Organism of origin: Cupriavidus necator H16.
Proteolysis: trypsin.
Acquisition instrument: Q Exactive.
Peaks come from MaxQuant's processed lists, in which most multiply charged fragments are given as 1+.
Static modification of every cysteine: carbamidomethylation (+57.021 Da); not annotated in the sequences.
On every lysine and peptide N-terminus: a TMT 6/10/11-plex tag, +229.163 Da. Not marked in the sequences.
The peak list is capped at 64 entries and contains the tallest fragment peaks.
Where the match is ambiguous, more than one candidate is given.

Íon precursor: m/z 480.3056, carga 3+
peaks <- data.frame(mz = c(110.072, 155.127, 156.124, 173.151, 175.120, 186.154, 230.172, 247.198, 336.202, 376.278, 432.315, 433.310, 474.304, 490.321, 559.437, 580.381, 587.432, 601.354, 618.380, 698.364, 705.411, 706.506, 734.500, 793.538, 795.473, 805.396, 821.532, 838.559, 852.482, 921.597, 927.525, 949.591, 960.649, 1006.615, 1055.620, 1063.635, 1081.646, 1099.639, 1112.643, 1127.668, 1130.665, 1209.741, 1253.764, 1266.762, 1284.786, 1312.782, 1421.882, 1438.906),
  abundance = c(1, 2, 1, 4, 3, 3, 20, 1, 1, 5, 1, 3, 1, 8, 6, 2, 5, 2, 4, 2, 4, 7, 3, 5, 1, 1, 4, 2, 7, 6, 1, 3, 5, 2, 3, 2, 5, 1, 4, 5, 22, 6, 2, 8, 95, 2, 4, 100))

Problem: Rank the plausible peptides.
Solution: KFSQGGK (prob. 0.99)

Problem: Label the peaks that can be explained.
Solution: 230.172: tag ion, 376.278: y1, 474.304: p-H2O^3+, 490.321: y3, 559.437: a1, 587.432: b1, 601.354: y4-NH3, 618.380: y4, 705.411: y5, 706.506: a2, 734.500: b2, 793.538: a3, 821.532: b3, 852.482: y6, 921.597: a4, 949.591: b4, 1006.615: b5, 1063.635: b6, 1438.906: p